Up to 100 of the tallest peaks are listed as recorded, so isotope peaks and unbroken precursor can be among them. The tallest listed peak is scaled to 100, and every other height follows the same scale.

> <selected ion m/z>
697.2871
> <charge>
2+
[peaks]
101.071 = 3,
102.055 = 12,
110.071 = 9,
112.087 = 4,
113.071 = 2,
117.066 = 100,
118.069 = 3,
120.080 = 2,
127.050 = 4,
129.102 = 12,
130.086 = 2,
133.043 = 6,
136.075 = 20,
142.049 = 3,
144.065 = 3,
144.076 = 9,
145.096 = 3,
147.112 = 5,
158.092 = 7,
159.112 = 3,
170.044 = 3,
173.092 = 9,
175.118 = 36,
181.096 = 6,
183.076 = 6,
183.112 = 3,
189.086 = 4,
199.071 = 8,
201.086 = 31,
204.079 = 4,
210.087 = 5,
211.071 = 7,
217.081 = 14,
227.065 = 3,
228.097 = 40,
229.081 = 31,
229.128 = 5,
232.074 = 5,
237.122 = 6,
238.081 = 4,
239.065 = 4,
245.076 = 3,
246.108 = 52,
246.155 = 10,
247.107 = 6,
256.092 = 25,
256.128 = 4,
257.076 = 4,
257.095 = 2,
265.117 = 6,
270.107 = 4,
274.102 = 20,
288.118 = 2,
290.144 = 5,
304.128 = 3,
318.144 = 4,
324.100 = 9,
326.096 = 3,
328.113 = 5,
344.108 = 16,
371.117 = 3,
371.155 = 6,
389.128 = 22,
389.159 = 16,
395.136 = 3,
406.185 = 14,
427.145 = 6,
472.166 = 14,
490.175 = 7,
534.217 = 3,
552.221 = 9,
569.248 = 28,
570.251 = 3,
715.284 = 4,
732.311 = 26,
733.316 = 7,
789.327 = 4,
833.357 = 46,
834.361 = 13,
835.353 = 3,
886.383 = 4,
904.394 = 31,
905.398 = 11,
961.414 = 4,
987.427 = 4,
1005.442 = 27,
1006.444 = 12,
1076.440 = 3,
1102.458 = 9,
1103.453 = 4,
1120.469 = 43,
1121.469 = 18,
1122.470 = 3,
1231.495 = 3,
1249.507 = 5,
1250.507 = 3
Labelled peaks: 102.055 = Imm-E; 112.087 = Imm-R-NH3; 117.066 = a1; 118.069 = a1 isotope; 133.043 = Imm-C(cam); 136.075 = Imm-Y; 145.096 = int. TA-CO; 158.092 = y1-NH3; 173.092 = int. TA; 175.118 = y1; 189.086 = int. DT-CO; 199.071 = int. DT-H2O; 204.079 = int. C[Carbamidomethyl]A-CO; 217.081 = int. DT; 227.065 = int. ED-H2O; 229.128 = y2-NH3; 232.074 = int. C[Carbamidomethyl]A; 237.122 = int. TY-CO; 245.076 = int. ED; 246.108 = a2; 246.155 = y2; 247.107 = int. TY-H2O; 256.092 = b2-H2O; 257.095 = b2-H2O isotope; 265.117 = int. TY; 270.107 = int. DTA-H2O; 274.102 = b2; 288.118 = int. DTA; 324.100 = int. YC[Carbamidomethyl]; 371.117 = b3-H2O; 389.128 = b3; 389.159 = y3-NH3; 395.136 = int. YC[Carbamidomethyl]A; 406.185 = y3; 472.166 = b4-H2O; 490.175 = b4; 552.221 = y4-NH3; 569.248 = y4; 570.251 = y4 isotope; 715.284 = y5-NH3; 732.311 = y5; 733.316 = y5 isotope; 833.357 = y6; 834.361 = y6 isotope; 886.383 = y7-H2O; 904.394 = y7; 905.398 = y7 isotope; 987.427 = y8-H2O; 1005.442 = y8; 1006.444 = y8 isotope; 1102.458 = y9-H2O; 1103.453 = y9-H2O isotope; 1120.469 = y9; 1121.469 = y9 isotope; 1122.470 = y9 2nd isotope; 1231.495 = y10-H2O; 1249.507 = y10; 1250.507 = y10 isotope
Likeliest peptide: [Carbamyl]-TEDTATYYC[Carbamidomethyl]AR
ID confidence: 80%

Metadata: organism=Rattus norvegicus. Experimental condition: method: nanoLC-MS/MS, data-dependent acquisition, label-free. Protein digestion was performed with trypsin.